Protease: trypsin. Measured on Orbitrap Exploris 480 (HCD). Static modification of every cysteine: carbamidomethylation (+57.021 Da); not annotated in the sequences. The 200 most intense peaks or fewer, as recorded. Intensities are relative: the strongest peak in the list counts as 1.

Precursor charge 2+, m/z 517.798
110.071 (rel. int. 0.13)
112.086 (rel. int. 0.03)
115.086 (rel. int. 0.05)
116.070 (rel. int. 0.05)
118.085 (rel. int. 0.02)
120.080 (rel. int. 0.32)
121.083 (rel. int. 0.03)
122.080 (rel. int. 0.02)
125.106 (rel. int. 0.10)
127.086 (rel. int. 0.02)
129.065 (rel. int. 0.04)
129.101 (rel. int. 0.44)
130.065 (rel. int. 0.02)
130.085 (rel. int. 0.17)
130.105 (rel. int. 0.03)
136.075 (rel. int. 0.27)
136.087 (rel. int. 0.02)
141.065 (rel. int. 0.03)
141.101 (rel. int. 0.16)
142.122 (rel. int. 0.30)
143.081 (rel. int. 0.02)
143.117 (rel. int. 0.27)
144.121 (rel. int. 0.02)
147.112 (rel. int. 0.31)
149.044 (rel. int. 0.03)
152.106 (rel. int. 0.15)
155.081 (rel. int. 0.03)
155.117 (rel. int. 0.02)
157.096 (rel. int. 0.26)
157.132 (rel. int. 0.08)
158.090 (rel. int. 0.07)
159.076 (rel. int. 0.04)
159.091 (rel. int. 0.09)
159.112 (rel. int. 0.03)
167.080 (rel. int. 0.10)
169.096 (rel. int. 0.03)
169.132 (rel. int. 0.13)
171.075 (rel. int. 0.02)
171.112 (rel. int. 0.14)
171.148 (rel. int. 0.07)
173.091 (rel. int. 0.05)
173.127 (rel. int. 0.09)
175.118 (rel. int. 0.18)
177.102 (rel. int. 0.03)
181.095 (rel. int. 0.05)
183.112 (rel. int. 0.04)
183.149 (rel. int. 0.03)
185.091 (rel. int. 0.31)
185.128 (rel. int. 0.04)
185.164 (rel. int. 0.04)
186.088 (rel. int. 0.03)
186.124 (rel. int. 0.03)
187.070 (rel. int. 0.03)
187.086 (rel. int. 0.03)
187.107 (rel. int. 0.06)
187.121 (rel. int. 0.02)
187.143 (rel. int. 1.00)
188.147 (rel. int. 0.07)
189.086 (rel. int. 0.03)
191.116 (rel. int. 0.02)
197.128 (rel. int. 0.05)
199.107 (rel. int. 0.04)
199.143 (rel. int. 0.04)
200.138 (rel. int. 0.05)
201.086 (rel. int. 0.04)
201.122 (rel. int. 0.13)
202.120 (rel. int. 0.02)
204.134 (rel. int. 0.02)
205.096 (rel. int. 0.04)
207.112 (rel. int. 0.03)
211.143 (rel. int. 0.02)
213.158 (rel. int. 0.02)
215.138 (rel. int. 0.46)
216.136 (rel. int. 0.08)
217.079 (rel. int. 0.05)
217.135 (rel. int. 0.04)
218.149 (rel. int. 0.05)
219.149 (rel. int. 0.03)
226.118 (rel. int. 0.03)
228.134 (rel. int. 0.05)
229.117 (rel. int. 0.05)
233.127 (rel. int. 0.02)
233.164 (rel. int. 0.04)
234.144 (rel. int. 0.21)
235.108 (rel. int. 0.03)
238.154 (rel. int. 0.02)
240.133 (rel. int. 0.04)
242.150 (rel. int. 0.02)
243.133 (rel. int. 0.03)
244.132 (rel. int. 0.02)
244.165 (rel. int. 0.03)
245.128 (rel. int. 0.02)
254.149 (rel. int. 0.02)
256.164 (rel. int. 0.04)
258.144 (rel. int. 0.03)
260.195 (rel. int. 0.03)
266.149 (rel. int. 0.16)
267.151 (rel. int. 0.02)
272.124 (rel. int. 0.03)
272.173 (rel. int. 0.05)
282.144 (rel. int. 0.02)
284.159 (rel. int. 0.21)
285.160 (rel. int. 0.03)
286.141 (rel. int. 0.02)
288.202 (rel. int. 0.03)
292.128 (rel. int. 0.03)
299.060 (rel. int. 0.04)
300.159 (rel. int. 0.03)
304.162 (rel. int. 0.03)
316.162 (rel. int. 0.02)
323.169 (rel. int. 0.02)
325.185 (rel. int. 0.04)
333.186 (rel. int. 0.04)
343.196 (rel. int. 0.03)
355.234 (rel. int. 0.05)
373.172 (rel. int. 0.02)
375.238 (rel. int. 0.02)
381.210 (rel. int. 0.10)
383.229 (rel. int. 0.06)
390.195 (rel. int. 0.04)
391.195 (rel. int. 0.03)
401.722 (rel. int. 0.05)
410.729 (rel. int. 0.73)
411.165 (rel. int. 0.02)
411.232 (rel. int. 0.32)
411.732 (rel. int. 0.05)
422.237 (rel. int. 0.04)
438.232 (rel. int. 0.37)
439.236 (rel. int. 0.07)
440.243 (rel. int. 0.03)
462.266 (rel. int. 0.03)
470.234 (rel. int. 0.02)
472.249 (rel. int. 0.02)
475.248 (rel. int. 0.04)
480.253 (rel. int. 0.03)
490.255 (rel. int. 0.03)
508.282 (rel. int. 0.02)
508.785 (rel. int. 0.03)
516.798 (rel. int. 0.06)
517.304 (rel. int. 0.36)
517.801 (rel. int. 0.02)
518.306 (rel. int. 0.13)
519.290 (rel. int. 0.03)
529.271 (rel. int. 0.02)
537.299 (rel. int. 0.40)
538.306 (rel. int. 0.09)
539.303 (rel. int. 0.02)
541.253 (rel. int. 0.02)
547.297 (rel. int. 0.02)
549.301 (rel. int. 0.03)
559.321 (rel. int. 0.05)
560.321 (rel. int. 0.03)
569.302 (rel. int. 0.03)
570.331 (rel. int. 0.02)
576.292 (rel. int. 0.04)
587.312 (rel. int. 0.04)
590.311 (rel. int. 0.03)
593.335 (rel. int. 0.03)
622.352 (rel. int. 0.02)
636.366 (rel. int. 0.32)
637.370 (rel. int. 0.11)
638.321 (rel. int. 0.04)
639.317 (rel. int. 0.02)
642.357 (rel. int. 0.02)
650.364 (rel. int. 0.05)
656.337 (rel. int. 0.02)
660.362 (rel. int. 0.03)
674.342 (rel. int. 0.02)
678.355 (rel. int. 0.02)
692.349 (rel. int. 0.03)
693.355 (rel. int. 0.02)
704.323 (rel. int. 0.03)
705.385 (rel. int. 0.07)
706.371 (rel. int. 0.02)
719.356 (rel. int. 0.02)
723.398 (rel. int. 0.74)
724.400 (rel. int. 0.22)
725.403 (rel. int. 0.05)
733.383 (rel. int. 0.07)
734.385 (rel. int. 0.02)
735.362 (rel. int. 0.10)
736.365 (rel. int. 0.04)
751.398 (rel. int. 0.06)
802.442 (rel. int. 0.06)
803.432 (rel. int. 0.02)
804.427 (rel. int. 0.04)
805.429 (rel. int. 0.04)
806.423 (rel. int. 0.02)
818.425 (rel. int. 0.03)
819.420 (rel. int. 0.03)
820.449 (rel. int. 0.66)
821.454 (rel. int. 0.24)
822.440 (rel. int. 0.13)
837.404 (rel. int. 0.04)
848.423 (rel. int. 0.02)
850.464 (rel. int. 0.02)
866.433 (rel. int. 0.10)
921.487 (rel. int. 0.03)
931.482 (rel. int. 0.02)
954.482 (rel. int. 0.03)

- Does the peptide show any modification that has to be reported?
  Modifications to report: none.

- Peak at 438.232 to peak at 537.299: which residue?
  For a gap of 99.067, the match is valine (V), with residue mass 99.068.

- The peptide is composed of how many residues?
  It has 10 residues.

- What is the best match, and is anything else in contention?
  LTPSVVGFSK (confidence 99%)

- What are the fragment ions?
  120.080 is Imm-F, 121.083 is Imm-F M+1, 129.101 is y1-H2O, 130.085 is y1-NH3, 130.105 is y1-H2O M+1, 147.112 is y1, 157.096 is internal VG, 159.112 is internal SV-CO, 167.080 is internal PS-H2O, 169.096 is internal SV-H2O, 171.112 is internal TP-CO, 171.148 is internal VV-CO, 177.102 is internal GF-CO, 181.095 is internal TP-H2O, 185.091 is internal PS, 187.107 is internal SV, 187.143 is a2, 188.147 is a2 M+1, 197.128 is b2-H2O, 199.107 is internal TP, 199.143 is internal VV, 205.096 is internal GF, 207.112 is internal FS-CO, 215.138 is b2, 216.136 is y2-H2O, 234.144 is y2, 235.108 is internal FS, 256.164 is internal VVG, 266.149 is internal PSV-H2O, 267.151 is internal PSV-H2O M+1, 284.159 is internal PSV, 285.160 is internal PSV M+1, 292.128 is internal GFS, 304.162 is internal VGF, 343.196 is internal SVVG, 381.210 is y3, 383.229 is internal PSVV, 391.195 is internal VGFS, 401.722 is y8-H2O^2+, 410.729 is y8^2+, 411.232 is y8^2+ M+1, 411.732 is y8^2+ M+2, 438.232 is y4, 439.236 is y4 M+1, 440.243 is y4 M+2, 508.785 is prec-H2O^2+, 537.299 is y5, 538.306 is y5 M+1, 587.312 is internal PSVVGF, 636.366 is y6, 637.370 is y6 M+1, 705.385 is y7-H2O, 706.371 is y7-NH3, 723.398 is y7, 724.400 is y7 M+1, 725.403 is y7 M+2, 802.442 is y8-H2O, 820.449 is y8, 821.454 is y8 M+1

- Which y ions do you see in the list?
  y1, y2, y3, y4, y5, y6, y7 and y8.